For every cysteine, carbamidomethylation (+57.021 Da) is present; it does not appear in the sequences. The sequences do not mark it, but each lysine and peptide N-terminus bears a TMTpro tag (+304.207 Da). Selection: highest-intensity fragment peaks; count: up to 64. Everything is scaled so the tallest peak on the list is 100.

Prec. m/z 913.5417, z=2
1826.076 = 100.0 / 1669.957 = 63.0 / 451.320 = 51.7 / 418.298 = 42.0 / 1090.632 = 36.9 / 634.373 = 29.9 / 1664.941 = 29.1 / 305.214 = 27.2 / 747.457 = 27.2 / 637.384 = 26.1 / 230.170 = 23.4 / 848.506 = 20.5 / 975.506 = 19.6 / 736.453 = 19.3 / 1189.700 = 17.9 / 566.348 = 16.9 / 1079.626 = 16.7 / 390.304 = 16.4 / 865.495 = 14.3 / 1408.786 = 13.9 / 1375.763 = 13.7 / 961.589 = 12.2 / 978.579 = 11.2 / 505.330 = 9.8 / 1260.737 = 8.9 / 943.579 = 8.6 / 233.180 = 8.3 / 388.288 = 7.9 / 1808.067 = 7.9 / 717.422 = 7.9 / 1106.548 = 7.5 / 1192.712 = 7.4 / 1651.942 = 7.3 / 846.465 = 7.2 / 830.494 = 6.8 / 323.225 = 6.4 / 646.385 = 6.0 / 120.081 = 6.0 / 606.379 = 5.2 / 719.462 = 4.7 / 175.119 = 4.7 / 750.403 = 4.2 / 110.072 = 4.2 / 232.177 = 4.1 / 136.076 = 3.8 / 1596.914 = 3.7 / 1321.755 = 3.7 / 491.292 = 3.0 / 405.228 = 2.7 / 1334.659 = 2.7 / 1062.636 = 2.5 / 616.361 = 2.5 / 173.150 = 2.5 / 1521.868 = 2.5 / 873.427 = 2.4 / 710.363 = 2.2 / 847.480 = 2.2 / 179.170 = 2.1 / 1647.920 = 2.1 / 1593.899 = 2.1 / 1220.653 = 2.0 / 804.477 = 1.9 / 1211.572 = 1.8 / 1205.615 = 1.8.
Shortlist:
1. ISEITLEVADK - 0.99
Calculated mass: 1825.0694 Da
Explained intensity: 69%
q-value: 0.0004
Source protein: Laminin subunit alpha-2 (LAMA2, A0A9F5ICV6)
Stretches of unproven order: none
Peak assignments: 305.214 = cleaved tag, 390.304 = a1, 418.298 = b1, 451.320 = y1, 505.330 = b2, 566.348 = y2, 606.379 = a3, 616.361 = b3-H2O, 634.373 = b3, 637.384 = y3, 719.462 = a4, 736.453 = y4, 747.457 = b4, 830.494 = b5-H2O, 847.480 = y5-H2O, 848.506 = b5, 865.495 = y5, 943.579 = b6-H2O, 961.589 = b6, 978.579 = y6, 1062.636 = a7, 1079.626 = y7, 1090.632 = b7, 1189.700 = b8, 1192.712 = y8, 1260.737 = b9, 1321.755 = y9, 1375.763 = b10, 1408.786 = y10, 1826.076 = parent

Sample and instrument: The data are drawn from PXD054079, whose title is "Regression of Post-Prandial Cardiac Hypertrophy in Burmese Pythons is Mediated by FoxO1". Organism: Python bivittatus. Recorded for this sample: material: heart ventricle tissue; mixed: pooled feeding timepoints (TMT multiplex). Peptides were generated by digestion with trypsin. Run on Q Exactive HF-X. Fragment peaks have been charge-reduced to 1+ wherever their charge could be determined.